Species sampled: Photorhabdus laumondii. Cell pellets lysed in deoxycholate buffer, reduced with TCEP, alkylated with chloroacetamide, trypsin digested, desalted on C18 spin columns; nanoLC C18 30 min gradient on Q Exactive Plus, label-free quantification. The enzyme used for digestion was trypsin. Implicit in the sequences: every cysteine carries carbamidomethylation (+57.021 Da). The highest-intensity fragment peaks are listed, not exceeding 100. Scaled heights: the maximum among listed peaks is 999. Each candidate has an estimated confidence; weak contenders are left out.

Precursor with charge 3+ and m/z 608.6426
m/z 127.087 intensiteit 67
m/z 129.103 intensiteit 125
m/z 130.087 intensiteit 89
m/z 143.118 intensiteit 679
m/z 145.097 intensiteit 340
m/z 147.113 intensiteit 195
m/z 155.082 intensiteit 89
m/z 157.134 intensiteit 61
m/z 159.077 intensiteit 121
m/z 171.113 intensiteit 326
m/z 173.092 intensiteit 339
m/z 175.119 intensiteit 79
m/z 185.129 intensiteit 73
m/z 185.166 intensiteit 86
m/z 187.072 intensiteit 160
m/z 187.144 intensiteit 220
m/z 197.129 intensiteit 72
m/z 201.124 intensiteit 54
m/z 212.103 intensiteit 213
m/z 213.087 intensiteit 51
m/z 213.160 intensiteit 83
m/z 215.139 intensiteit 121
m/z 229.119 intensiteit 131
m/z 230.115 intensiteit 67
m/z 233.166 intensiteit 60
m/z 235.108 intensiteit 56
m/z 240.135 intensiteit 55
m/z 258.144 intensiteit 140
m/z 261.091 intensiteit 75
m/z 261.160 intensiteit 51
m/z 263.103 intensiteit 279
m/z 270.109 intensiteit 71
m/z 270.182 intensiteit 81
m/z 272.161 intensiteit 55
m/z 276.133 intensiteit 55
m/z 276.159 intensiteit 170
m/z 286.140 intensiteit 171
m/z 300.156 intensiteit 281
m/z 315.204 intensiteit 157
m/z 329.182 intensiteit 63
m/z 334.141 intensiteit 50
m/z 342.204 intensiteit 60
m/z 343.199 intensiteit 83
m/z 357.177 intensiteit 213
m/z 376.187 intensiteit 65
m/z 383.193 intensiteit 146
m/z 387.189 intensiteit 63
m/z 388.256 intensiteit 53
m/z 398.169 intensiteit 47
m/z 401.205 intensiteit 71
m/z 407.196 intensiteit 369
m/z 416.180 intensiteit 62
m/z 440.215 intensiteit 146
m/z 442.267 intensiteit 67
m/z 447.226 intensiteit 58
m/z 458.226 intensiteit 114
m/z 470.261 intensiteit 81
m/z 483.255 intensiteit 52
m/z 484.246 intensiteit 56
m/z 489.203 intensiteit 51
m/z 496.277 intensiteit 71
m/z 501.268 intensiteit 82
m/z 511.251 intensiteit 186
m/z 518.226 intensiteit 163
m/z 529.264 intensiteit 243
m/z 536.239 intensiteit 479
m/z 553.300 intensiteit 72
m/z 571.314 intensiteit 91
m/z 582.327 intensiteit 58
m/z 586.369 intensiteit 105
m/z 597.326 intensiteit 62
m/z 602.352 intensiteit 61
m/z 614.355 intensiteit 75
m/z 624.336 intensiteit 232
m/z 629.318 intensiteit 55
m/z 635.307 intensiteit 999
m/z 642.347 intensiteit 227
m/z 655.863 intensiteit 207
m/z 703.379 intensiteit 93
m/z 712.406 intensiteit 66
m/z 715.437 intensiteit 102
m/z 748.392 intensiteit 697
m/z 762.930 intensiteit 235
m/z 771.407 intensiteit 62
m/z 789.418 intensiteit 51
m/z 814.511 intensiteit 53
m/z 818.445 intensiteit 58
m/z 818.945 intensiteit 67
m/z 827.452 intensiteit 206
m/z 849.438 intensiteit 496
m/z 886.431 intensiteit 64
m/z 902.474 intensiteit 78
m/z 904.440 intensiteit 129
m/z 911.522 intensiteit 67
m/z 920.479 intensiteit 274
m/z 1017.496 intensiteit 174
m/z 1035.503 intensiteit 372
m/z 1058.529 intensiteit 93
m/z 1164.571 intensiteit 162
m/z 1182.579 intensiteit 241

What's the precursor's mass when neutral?
With 1.00728 as the proton mass, (m/z − 1.00728) × 3 = 1822.906 Da.

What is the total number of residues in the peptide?
Residues: 17.

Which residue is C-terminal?
The residue is lysine (K).

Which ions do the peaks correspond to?
| m/z | ion |
|---|---|
| 147.11 | y1+ +K |
| 276.16 | y2+ +E |
| 407.20 | y3+ +M |
| 536.24 | y4+ +E |
| 635.31 | y5+ +V |
| 748.39 | y6+ +L |
| 849.44 | y7+ +T |
| 920.48 | y8+ +A |
| 1035.50 | y9+ +D |
| 1182.58 | y10+ +F |
| 173.09 | b2+ +AT |
| 230.12 | b3+ +G |
| 343.20 | b4+ +I |
| 458.23 | b5+ +D |
| 529.26 | b6+ +A |
| 642.35 | b7+ +L |
| 789.42 | b8+ +F |
| 904.44 | b9+ +D |
| 129.10 | y1-H2O+ |
| 130.09 | y1-NH3+ |
| 258.14 | y2-H2O+ |
| 518.23 | y4-H2O+ |
| 902.47 | y8-H2O+ |
| 1017.50 | y9-H2O+ |
| 1164.57 | y10-H2O+ |
| 155.08 | b2-H2O+ |
| 212.10 | b3-H2O+ |
| 440.22 | b5-H2O+ |
| 511.25 | b6-H2O+ |
| 624.34 | b7-H2O+ |
| 771.41 | b8-H2O+ |
| 886.43 | b9-H2O+ |
| 145.10 | a2+ |
| 315.20 | a4+ |
| 501.27 | a6+ |
| 614.36 | a7+ |
| 143.12 | int. GI-CO |
| 157.13 | int. AL-CO |
| 159.08 | int. TG |
| 171.11 | int. GI |
| 185.13 | int. AL |
| 185.17 | int. LV-CO |
| 187.07 | int. DA |
| 187.14 | int. TL-CO |
| 197.13 | int. TL-H2O |
| 201.12 | int. ID-CO |
| 213.16 | int. LV |
| 215.14 | int. TL |
| 229.12 | int. ID |
| 233.17 | int. LF-CO |
| 235.11 | int. FD-CO |
| 261.09 | int. EM |
| 261.16 | int. LF |
| 263.10 | int. FD |
| 272.16 | int. TGI |
| 286.14 | int. GID |
| 300.16 | int. IDA |
| 334.14 | int. FDA |
| 342.20 | int. LVE |
| 357.18 | int. GIDA |
| 376.19 | int. LFD |
| 387.19 | int. TGID |
| 401.21 | int. DATL |
| 447.23 | int. DALF |
| 489.20 | int. VEME |

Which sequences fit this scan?
ATGIDALFDATLVEMEK
Assignment confidence: secure
Lower-ranked matches: none

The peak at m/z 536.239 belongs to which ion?
It is y4+ at m/z 536.239: the last 4 residues (EMEK), charge 1+.

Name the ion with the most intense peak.
m/z: 635.307 | Ion: y5+ | Description: the last 5 residues (VEMEK), charge 1+

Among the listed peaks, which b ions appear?
b2, b3, b4, b5, b6, b7, b8 and b9.

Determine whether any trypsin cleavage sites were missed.
Missed cleavages: none.